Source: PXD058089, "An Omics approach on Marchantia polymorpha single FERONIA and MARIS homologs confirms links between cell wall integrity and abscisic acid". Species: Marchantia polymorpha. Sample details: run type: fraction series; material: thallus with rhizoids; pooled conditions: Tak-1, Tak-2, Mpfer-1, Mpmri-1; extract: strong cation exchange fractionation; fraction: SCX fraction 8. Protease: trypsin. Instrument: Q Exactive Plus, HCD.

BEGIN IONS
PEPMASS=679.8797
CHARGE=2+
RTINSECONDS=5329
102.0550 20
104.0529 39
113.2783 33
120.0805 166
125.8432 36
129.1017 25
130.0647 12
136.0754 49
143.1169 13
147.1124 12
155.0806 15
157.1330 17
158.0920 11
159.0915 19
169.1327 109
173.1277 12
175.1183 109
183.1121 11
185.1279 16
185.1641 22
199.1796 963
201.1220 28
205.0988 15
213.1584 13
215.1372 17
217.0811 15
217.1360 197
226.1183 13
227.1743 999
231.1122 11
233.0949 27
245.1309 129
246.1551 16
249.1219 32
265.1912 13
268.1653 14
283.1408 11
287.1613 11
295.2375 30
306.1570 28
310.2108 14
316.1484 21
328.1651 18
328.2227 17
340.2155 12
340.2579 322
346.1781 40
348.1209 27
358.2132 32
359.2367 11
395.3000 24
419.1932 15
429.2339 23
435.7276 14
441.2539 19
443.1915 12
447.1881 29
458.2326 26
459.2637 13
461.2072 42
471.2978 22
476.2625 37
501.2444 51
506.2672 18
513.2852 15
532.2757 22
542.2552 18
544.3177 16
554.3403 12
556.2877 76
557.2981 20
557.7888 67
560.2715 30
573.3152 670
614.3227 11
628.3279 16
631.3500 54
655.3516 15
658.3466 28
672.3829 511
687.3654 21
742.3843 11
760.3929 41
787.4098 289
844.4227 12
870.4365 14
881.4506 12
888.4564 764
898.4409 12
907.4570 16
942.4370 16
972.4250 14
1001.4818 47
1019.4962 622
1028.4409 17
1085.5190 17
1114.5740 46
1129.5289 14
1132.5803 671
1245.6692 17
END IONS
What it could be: {"LILMTDVPGLMR": "confident"}
Chemical formula: C60H107N15O16S2
Intensity explained: 84%
Precursor neutral mass: 1357.745 Da
Identified fragments:
104.0529 M immonium
155.0806 internal PG
158.0920 y(1)-NH3
175.1183 y(1)
199.1796 a(2)
205.0988 internal MT-CO
217.0811 internal TD
217.1360 internal LM-CO
227.1743 b(2)
233.0949 internal MT
245.1309 internal LM
268.1653 internal PGL
306.1570 y(2)
316.1484 internal TDV
328.1651 internal LMT-H2O
340.2579 b(3)
346.1781 internal LMT
348.1209 internal MTD
358.2132 internal ILM
435.7276 y(8)-H2O 2+
447.1881 internal MTDV
459.2637 internal ILMT
461.2072 internal LMTD
471.2978 b(4)
476.2625 y(4)
501.2444 y(9)-H2O 2+
554.3403 b(5)-H2O
556.2877 y(5)-NH3
557.7888 y(10)-H2O 2+
573.3152 y(5)
655.3516 y(6)-NH3
672.3829 y(6)
687.3654 b(6)
787.4098 y(7)
888.4564 y(8)
1001.4818 y(9)-H2O
1019.4962 y(9)
1114.5740 y(10)-H2O
1132.5803 y(10)
1245.6692 y(11)